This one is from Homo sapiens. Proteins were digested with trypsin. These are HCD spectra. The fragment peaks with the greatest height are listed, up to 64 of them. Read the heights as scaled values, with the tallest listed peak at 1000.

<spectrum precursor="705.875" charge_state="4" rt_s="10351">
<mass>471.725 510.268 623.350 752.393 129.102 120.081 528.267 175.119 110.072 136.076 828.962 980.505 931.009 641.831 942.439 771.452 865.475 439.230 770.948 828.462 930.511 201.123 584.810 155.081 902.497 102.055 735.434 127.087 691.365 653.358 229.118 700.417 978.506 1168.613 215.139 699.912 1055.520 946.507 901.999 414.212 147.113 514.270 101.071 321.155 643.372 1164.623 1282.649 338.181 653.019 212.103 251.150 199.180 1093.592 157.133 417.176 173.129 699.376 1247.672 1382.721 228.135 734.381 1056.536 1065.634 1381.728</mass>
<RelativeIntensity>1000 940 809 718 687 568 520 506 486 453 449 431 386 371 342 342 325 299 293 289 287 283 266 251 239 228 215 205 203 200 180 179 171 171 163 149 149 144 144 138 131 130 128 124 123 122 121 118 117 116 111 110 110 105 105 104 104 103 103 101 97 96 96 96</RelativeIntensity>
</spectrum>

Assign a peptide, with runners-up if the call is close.
HLREYQDLLNVKM[Oxidation]ALDIEIATYR
Estimated confidence: 99%

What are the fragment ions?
{"101.071": "Imm-Q", "102.055": "Imm-E", "110.072": "Imm-H", "136.076": "Imm-Y", "175.119": "y1", "201.123": "internal DL-CO", "228.135": "internal LN", "229.118": "internal DL", "251.150": "b2", "321.155": "y2-NH3", "338.181": "y2", "414.212": "b6^2", "439.230": "y3", "471.725": "b7^2", "510.268": "y4", "528.267": "b8^2", "584.810": "b9^2", "623.350": "y5", "641.831": "b10^2", "691.365": "b11^2", "734.381": "y6-H2O", "752.393": "y6", "865.475": "y7", "931.009": "y16-H2O^2", "942.439": "b7", "978.506": "b16^2", "980.505": "y8", "1055.520": "b8", "1093.592": "y9", "1164.623": "y10", "1168.613": "b9", "1282.649": "b10", "1381.728": "b11", "1382.721": "b11 M+1"}

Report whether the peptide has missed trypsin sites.
2, namely after R3 and K12.

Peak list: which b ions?
b2, b6, b7, b8, b9, b10, b11 and b16.